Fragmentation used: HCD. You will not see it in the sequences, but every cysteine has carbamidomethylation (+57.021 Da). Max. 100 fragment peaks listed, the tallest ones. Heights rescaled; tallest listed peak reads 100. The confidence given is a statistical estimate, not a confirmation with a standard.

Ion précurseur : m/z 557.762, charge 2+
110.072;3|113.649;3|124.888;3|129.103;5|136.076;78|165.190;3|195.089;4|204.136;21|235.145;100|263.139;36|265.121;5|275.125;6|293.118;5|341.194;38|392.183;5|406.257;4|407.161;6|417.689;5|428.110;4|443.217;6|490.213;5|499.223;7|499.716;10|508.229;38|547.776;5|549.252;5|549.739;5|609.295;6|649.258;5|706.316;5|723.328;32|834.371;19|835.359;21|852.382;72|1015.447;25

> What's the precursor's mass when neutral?
With 1.00728 as the proton mass, (m/z − 1.00728) × 2 = 1113.509 Da.

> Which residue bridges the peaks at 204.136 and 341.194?
Delta = 137.058; match: histidine (H) (residue mass 137.059).

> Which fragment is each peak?
mz,ion
204.136,y2 +GK
341.194,y3 +H
609.295,y5 +MH
852.382,y7 +EN
1015.447,y8 +Y
508.229,y8++
263.139,b2 +VY
392.183,b3 +E
129.103,y1-H2O
706.316,y6-NH3
834.371,y7-H2O
835.359,y7-NH3
417.689,y7-H2O++
499.223,y8-H2O++
499.716,y8-NH3++
235.145,a2
549.252,p-NH3++
195.089,int. HG
275.125,int. HH
407.161,int. YEN
110.072,immonium H
136.076,immonium Y

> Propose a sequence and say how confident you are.
VYENMHHGK
Confidence: 0.99